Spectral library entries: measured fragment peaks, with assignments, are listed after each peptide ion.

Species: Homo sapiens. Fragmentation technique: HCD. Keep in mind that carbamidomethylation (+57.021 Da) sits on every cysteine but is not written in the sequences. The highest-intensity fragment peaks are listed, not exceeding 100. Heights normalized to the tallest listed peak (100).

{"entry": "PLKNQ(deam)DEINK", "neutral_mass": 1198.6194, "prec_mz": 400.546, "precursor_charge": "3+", "mz": [861.396, 855.127, 844.369, 826.389, 747.352, 729.341, 707.425, 697.349, 687.342, 630.086, 618.310, 601.280, 582.326, 551.793, 543.279, 527.751, 503.283, 495.248, 487.212, 486.735, 485.273, 481.078, 475.591, 456.249, 413.700, 405.241, 394.871, 394.544, 374.239, 349.181, 308.659, 305.990, 261.156, 256.002, 245.077, 244.129, 244.092, 242.187, 237.640, 226.118, 212.544, 211.144, 209.093, 193.206, 183.149, 175.120, 147.113, 136.076, 135.575, 134.501, 133.061, 130.087, 129.111, 129.102, 129.055, 111.045], "h": [39, 5, 5, 20, 5, 15, 7, 6, 4, 4, 17, 4, 13, 20, 5, 5, 19, 25, 4, 6, 6, 4, 4, 6, 7, 3, 6, 4, 21, 11, 3, 3, 34, 4, 4, 5, 4, 5, 3, 28, 3, 6, 3, 3, 27, 4, 22, 3, 2, 2, 3, 17, 4, 100, 5, 3], "assignment": ["y7", "", "y7-17", "b7", "y6", "y6-18", "", "b6", "", "", "y5", "y5-17", "b5", "y9^2", "y9-17^2", "", "y4", "y8^2", "internal-KNQ(deam)D", "y8-17^2", "y4-18", "", "", "", "b7^2", "", "parent-17^3", "parent-18^3", "y3", "b6^2", "", "", "y2", "", "internal-Q(deam)D", "y2-17", "internal-NQ(deam)", "internal-LK", "", "", "", "b2", "", "", "a2", "", "y1", "", "", "", "", "y1-17", "", "y1-18", "", ""]}
Chance of being right: 95%

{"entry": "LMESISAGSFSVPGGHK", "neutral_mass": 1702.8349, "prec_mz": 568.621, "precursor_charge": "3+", "mz": [1130.562, 1112.549, 1043.531, 1024.582, 972.491, 954.479, 915.471, 858.407, 828.439, 771.385, 730.360, 721.360, 715.364, 681.369, 665.843, 643.315, 622.333, 614.287, 594.338, 583.255, 576.330, 565.785, 556.773, 556.282, 522.272, 519.218, 512.790, 509.992, 507.974, 501.212, 496.991, 495.268, 486.752, 478.973, 477.258, 470.225, 461.207, 459.245, 455.969, 454.971, 452.215, 450.196, 443.195, 432.186, 417.200, 414.726, 399.182, 398.214, 381.176, 380.201, 374.176, 367.173, 349.162, 348.124, 341.188, 339.130, 330.166, 330.112, 324.146, 321.168, 312.156, 303.128, 296.150, 294.145, 288.154, 285.119, 284.172, 284.010, 274.014, 270.146, 266.162, 261.091, 248.138, 245.132, 239.133, 235.109, 233.096, 228.105, 223.108, 219.133, 217.137, 217.081, 216.098, 207.113, 201.124, 199.072, 197.128, 175.119, 173.129, 169.134, 159.113, 159.077, 147.113, 136.076, 131.082, 130.087, 129.103, 124.113, 120.081, 110.072], "h": [14, 2, 8, 2, 19, 2, 8, 3, 15, 2, 2, 2, 2, 23, 2, 1, 2, 2, 10, 2, 2, 6, 2, 2, 2, 2, 2, 4, 3, 2, 4, 100, 2, 4, 13, 2, 3, 2, 2, 1, 3, 2, 4, 2, 1, 2, 3, 6, 5, 1, 4, 9, 11, 3, 4, 1, 2, 4, 8, 6, 6, 2, 3, 2, 2, 3, 4, 6, 2, 2, 2, 6, 7, 17, 3, 2, 2, 2, 2, 1, 45, 4, 2, 3, 5, 4, 2, 2, 7, 51, 2, 3, 2, 2, 2, 1, 4, 3, 17, 4], "assignment": ["y12", "y12-18", "y11", "", "y10", "y10-18", "y9", "b9-18", "y8", "", "y15^2", "y15-18^2", "", "y7", "y14^2", "b6-18", "y13^2", "", "y6", "", "", "y12^2", "", "b5-18", "y11^2", "", "", "", "", "", "", "y5", "y10^2", "", "", "", "b4", "", "", "", "", "", "b4-18", "", "internal-ESIS", "y8^2", "", "y4", "", "", "b3", "", "internal-PGGH", "internal-MES", "", "", "internal-ESI", "internal-MES-18", "", "", "internal-ESI-18", "internal-SAGS", "", "", "internal-SIS", "", "y2", "", "", "internal-SIS-18", "y2-18", "internal-ME", "y5^2", "b2", "", "internal-SF", "internal-ME-28", "", "", "", "a2", "internal-ES", "internal-SAG", "internal-SF-28", "internal-SI", "internal-ES-18", "internal-VP", "", "internal-SI-28", "internal-VP-28", "", "internal-SA", "y1", "", "internal-SA-28", "y1-17", "y1-18", "", "F immonium", "H immonium"]}
Chance of being right: 99%

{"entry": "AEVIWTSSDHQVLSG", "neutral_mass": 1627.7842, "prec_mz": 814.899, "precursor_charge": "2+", "mz": [1467.742, 1354.623, 1353.641, 1330.642, 1329.641, 1254.578, 1216.555, 1167.583, 1141.528, 1054.492, 1036.488, 1030.475, 1005.557, 955.447, 941.411, 934.528, 929.429, 923.406, 910.428, 868.413, 842.370, 806.869, 767.371, 766.389, 755.329, 706.413, 705.397, 700.370, 654.283, 640.336, 627.792, 599.318, 571.319, 555.209, 528.199, 503.276, 494.987, 486.235, 444.181, 413.238, 385.242, 359.025, 356.068, 355.070, 355.001, 310.174, 300.154, 299.061, 276.155, 272.158, 266.124, 239.095, 230.663, 213.159, 201.123, 201.087, 201.068, 185.164, 183.112, 175.118, 174.504, 173.092, 168.994, 163.071, 159.091, 147.111, 145.061, 141.102, 139.636, 136.075, 130.066, 129.102], "h": [4, 10, 22, 12, 12, 18, 41, 12, 4, 29, 5, 38, 4, 6, 16, 3, 16, 4, 4, 5, 4, 17, 14, 5, 18, 10, 9, 3, 6, 6, 5, 15, 5, 4, 3, 4, 2, 4, 3, 32, 12, 3, 4, 27, 3, 3, 100, 13, 3, 6, 3, 5, 2, 3, 7, 81, 4, 10, 2, 5, 2, 16, 2, 12, 5, 2, 2, 2, 2, 5, 2, 3], "assignment": ["", "", "b12", "y12 iso1", "y12", "b11", "y11", "", "", "", "", "y10", "", "", "", "", "y9", "", "", "", "", "", "", "", "", "", "", "b6", "", "y6", "b11^2", "b5", "a5", "", "", "y5", "", "", "", "b4", "a4", "", "", "", "", "", "b3", "", "y3", "a3", "internal-HQ", "", "", "internal-VI", "internal-LS", "b2", "", "internal-VI-28", "internal-LS-18", "", "", "a2", "", "y2", "W immonium", "", "y2-18", "", "", "", "", ""]}
Chance of being right: 99%

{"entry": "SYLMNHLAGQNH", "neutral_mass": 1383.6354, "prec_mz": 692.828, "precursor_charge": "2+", "mz": [1230.568, 1229.586, 1213.566, 1134.547, 1130.577, 1117.538, 1115.531, 1021.466, 1018.474, 1017.487, 1004.452, 987.463, 980.467, 930.450, 913.428, 890.424, 886.445, 884.396, 873.405, 868.434, 867.385, 859.413, 842.389, 832.413, 831.423, 814.394, 776.379, 759.354, 758.367, 755.406, 752.356, 746.331, 737.385, 729.303, 718.334, 705.361, 685.326, 684.314, 683.819, 675.808, 670.317, 661.810, 649.307, 642.319, 639.321, 624.314, 621.303, 615.262, 609.323, 604.289, 574.324, 568.278, 567.776, 567.268, 565.789, 559.269, 526.238, 513.277, 511.238, 509.216, 496.992, 496.234, 484.224, 468.238, 455.200, 445.717, 438.175, 388.695, 383.193, 383.149, 381.152, 380.167, 376.222, 371.193, 364.187, 353.184, 325.188, 313.025, 284.008, 270.120, 258.109, 255.020, 253.093, 251.148, 251.103, 245.132, 241.082, 240.098, 235.083, 223.108, 223.073, 217.137, 156.077, 156.065, 147.113, 147.077, 136.076, 129.103, 129.066, 110.072], "h": [24, 19, 8, 13, 29, 10, 15, 38, 8, 47, 18, 10, 4, 19, 5, 38, 38, 4, 18, 4, 4, 29, 9, 5, 5, 4, 33, 10, 3, 28, 3, 26, 4, 4, 20, 5, 36, 42, 19, 4, 10, 4, 4, 12, 45, 5, 17, 4, 5, 4, 4, 31, 25, 4, 6, 9, 55, 9, 21, 12, 5, 5, 10, 3, 40, 14, 6, 9, 5, 5, 3, 4, 5, 11, 76, 29, 12, 6, 4, 35, 35, 10, 15, 4, 100, 5, 5, 26, 5, 92, 4, 6, 92, 4, 11, 4, 11, 10, 10, 72], "assignment": ["", "b11", "", "y10", "", "", "b10", "y9", "", "", "", "b9", "", "b8", "b8-17", "y8", "", "", "y8-17", "", "", "b7", "b7-17", "", "a7", "", "y7", "y7-17", "", "", "", "b6", "", "b6-17", "a6", "", "", "parent-17^2", "parent-18^2", "", "", "", "y11^2", "", "y6", "", "", "", "", "", "", "y10^2 iso1", "y10^2", "", "", "y10-17^2", "y5", "", "y9^2", "y5-17", "", "internal-LMNH", "", "", "y4", "y8^2", "y4-17", "y7^2", "", "internal-MNH", "y3-17", "y3-18", "", "", "b3", "", "", "", "", "y2", "", "", "y2-17", "", "b2", "internal-LM", "", "", "", "a2", "", "internal-LM-28", "y1", "", "", "", "Y immonium", "", "internal-AG", "H immonium"]}
Chance of being right: 99%